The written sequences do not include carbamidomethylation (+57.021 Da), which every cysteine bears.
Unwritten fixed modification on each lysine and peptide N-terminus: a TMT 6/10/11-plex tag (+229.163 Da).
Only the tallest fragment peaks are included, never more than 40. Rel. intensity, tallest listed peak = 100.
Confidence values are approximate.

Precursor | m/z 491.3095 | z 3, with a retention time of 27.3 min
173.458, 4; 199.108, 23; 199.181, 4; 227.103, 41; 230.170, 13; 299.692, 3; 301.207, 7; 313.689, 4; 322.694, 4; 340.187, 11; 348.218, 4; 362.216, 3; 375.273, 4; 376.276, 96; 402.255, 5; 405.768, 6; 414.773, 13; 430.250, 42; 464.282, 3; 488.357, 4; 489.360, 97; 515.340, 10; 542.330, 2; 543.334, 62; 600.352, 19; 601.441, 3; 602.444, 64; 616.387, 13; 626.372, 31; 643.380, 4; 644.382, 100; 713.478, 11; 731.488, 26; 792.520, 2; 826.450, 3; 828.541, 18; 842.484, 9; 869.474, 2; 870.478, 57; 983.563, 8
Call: AELTPELLK
Estimated confidence: 0.99
Other possibilities: -
Mods: only the fixed ones
Formula: C62[13C]8H120N12[15N]2O19
Matched intensity: 91%
Backbone bonds with an ion: 8 of 8
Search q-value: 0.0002
Matched peaks: {"internal-TP": 199.108, "internal-PE": 227.103, "whole tag": 230.170, "b1": 301.207, "internal-PEL": 340.187, "y1": 376.276, "a2": 402.255, "y5-H2O(2+)": 405.768, "y5(2+)": 414.773, "b2": 430.250, "y2": 489.360, "a3": 515.340, "b3": 543.334, "y3": 602.444, "a4": 616.387, "b4-H2O": 626.372, "b4": 644.382, "y4-H2O": 713.478, "y4": 731.488, "y5": 828.541, "a6": 842.484, "b6": 870.478, "b7": 983.563}

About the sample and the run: The specimen is from Homo sapiens. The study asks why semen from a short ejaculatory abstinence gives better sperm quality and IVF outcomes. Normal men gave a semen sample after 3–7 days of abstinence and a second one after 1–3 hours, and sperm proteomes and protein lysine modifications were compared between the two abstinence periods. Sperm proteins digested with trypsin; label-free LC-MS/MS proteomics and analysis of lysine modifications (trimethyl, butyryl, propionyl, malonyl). Conditions of this sample: material: sperm from semen; clinical group: normal. The protease here was trypsin. The instrument was Orbitrap Fusion, and the fragmentation method was HCD.